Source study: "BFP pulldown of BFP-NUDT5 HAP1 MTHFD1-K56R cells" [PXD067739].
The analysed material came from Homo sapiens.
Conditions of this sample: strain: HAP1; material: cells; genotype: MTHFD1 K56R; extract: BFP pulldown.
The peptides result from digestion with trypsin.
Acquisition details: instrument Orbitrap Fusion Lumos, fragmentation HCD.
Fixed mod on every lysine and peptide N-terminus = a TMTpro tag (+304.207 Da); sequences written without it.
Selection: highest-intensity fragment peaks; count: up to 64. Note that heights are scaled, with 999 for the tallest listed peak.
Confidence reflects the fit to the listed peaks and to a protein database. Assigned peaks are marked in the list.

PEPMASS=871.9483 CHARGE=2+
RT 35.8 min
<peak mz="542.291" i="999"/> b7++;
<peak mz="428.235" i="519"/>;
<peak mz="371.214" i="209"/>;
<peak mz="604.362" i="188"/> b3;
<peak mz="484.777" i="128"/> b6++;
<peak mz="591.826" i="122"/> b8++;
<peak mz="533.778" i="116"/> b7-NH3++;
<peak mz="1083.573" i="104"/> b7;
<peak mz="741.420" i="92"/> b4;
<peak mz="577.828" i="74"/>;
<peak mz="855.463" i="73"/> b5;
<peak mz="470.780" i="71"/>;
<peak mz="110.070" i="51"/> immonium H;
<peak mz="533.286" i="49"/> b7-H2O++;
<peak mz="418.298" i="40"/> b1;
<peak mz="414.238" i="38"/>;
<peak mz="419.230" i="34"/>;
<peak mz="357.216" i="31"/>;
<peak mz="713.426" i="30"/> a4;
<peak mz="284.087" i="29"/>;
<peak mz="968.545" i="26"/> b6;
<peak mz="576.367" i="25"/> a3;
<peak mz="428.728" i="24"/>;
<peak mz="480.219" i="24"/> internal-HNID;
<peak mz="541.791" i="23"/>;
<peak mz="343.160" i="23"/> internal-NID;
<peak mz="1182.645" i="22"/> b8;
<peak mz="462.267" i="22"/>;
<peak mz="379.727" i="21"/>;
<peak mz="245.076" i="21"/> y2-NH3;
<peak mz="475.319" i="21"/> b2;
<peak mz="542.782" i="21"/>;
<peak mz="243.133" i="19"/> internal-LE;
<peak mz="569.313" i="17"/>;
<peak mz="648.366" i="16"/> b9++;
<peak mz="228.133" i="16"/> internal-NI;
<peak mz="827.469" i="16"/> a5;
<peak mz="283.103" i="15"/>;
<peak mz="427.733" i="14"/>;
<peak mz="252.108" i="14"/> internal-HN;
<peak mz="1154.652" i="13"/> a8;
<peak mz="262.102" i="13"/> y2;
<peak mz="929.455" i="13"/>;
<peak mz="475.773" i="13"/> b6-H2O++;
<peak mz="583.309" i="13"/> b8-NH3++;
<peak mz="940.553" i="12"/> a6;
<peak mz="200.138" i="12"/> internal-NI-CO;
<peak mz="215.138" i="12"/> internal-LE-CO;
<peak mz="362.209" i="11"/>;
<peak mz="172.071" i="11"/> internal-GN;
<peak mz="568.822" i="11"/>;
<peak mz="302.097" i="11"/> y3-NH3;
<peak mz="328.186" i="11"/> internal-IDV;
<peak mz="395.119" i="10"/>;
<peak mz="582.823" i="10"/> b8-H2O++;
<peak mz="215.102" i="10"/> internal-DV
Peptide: LGEHNIDVLEGNE, very strong, 99%
Modifications: only the fixed ones
Theoretical neutral mass: 1741.8807 Da
Intensity explained: 66%
Bond coverage: 10 of 12
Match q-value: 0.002
Protein match: Trypsin (P00761)
Taxon: Sus scrofa
Measured neutral mass: 1741.882 Da
Cleavage: one end was not made by the enzyme